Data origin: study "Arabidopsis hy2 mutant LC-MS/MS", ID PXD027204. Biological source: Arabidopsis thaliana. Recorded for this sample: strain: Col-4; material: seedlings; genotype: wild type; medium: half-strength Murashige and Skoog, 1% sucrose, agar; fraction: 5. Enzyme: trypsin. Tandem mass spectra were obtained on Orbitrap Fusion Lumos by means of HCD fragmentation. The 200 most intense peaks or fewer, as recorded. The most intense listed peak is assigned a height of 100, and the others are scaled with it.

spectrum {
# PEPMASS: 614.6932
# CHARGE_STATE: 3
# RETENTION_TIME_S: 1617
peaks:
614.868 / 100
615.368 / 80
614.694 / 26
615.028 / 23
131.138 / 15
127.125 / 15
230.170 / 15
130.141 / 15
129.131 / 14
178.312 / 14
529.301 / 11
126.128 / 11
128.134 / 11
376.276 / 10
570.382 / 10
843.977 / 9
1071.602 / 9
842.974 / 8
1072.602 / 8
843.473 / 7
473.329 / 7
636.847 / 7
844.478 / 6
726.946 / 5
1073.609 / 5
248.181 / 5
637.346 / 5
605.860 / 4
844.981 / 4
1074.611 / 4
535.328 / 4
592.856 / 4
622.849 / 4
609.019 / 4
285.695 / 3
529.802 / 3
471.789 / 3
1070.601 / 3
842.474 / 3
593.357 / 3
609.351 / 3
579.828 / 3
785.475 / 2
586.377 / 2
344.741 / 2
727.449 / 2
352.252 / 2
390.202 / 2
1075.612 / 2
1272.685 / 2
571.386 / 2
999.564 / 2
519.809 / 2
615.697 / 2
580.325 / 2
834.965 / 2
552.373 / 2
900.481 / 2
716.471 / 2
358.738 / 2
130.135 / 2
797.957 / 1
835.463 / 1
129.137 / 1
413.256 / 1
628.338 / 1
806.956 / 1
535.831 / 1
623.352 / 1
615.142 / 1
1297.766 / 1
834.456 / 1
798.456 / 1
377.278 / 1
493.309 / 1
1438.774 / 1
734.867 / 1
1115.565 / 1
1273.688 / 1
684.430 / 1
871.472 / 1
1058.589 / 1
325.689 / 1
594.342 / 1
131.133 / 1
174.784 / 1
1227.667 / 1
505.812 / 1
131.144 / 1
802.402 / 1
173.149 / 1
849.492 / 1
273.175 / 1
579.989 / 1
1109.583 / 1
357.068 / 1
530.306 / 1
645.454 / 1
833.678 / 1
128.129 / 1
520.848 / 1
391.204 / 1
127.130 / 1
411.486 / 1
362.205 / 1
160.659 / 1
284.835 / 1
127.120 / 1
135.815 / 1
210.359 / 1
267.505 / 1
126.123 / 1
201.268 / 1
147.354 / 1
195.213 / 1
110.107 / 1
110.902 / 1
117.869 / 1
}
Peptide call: (+229.16)-EK(+229.16)PEDTNPPK(+229.16)
Est. probability: 99%
Alternatives: none found
PTMs: a TMT 6/10/11-plex tag on the N-terminus, a TMT 6/10/11-plex tag on K2 and a TMT 6/10/11-plex tag on K10
Chemical formula: C73[13C]12H139N16[15N]3O25
Calculated mass: 1841.0503 Da
Mass error: +4.0 ppm
Intensity explained: 40%
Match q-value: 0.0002
Measured neutral mass: 1841.058 Da
Residues the ladder does not order: E1-K2, P3-E4
Annotated peaks: tag reporter = 126.123, tag reporter = 126.128, tag reporter = 127.120, tag reporter = 127.125, tag reporter = 127.130, tag reporter = 128.129, tag reporter = 128.134, tag reporter = 129.131, tag reporter = 129.137, tag reporter = 130.135, tag reporter = 130.141, tag reporter = 131.133, tag reporter = 131.138, tag reporter = 131.144, whole tag = 230.170, y3++ = 285.695, b2++ = 358.738, y1+ = 376.276, y1+ 13C = 377.278, b4++ = 471.789, y2+ = 473.329, b5++ = 529.301, b5++ 13C = 529.802, b5++ 13C2 = 530.306, y3-H2O+ = 552.373, y3+ = 570.382, y3+ 13C = 571.386, b6++ = 579.828, b6++ 13C = 580.325, parent-NH3+++ = 609.019, parent-NH3+++ 13C = 609.351, parent+++ = 614.694, parent+++ 13C = 615.028, b7-NH3++ = 628.338, b7++ = 636.847, b7++ 13C = 637.346, y4+ = 684.430, b2+ = 716.471, y5+ = 785.475, b7+ = 1272.685, b7+ 13C = 1273.688